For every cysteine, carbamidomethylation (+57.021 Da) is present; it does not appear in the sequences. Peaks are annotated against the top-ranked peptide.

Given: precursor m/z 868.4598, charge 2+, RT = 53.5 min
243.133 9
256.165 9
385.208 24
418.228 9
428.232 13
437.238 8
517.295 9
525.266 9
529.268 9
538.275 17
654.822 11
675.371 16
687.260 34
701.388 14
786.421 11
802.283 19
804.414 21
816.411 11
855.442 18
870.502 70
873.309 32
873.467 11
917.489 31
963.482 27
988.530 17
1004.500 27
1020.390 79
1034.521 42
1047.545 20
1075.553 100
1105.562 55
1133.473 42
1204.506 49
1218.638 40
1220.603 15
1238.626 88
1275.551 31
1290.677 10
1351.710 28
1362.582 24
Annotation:
256.165	b3
385.208	b4
418.228	y4
517.295	y5
538.275	y11++
675.371	y7
804.414	y8
917.489	y9
988.530	y10
1075.553	y11
1220.603	y12-H2O
1238.626	y12
1351.710	y13
Sequences that fit:
1) AAIELYSALESAVEAKA (prob. 99%)
PTMs: none | Monoisotopic mass: 1734.9040 Da | Bonds covered: 10 of 16 | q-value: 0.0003 | Order not fixed by the main ion series: A1-I3, S11-A12, E14-A17

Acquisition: The sample derives from Polytomella sp. SAG 198.80. Sample details: strain: SAG 198.80; material: cells; medium: HBP medium with butyrate (1 gC/L); time: exponential growth phase. Proteins were proteolysed with trypsin. Data were collected on Q Exactive HF.